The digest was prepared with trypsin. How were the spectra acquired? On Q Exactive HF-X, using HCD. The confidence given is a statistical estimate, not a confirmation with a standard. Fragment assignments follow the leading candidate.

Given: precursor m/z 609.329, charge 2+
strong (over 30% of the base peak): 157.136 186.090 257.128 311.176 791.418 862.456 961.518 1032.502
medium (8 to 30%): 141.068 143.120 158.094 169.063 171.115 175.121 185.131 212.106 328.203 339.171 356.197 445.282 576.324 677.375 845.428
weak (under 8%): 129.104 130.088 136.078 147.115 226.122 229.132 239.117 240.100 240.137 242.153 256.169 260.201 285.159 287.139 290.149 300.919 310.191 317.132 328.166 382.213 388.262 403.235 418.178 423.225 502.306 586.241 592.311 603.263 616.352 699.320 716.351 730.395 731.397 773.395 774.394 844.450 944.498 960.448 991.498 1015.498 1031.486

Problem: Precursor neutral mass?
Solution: 1216.643 Da, where the mass equals 2 times (m/z − 1.00728).

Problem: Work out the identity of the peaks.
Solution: 147.115 [y1], 260.201 [y2], 388.262 [y3], 445.282 [y4], 576.324 [y5], 677.375 [y6], 791.418 [y7], 862.456 [y8], 961.518 [y9], 186.090 [b2], 257.128 [b3], 356.197 [b4], 129.104 [y1-H2O], 130.088 [y1-NH3], 774.394 [y7-NH3], 844.450 [y8-H2O], 845.428 [y8-NH3], 944.498 [y9-NH3], 169.063 [b2-NH3], 239.117 [b3-H2O], 240.100 [b3-NH3], 339.171 [b4-NH3], 158.094 [a2], 229.132 [a3], 328.203 [a4], 143.120 [AV-CO internal], 171.115 [AV internal], 242.153 [QI internal], 285.159 [NAV internal], 287.139 [ANT internal], 317.132 [MGQ internal], 418.178 [ANTM internal]

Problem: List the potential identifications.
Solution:
1. ANAVANTMGQIK 0.99
Probably co-isolated: ALADDNNVLDR (2+), giving 175.121 [y1], 185.131 [b2], 256.169 [b3], 290.149 [y2], 403.235 [y3], 502.306 [y4], 616.352 [y5], 730.395 [y6], 960.448 [y8], 1031.486 [y9]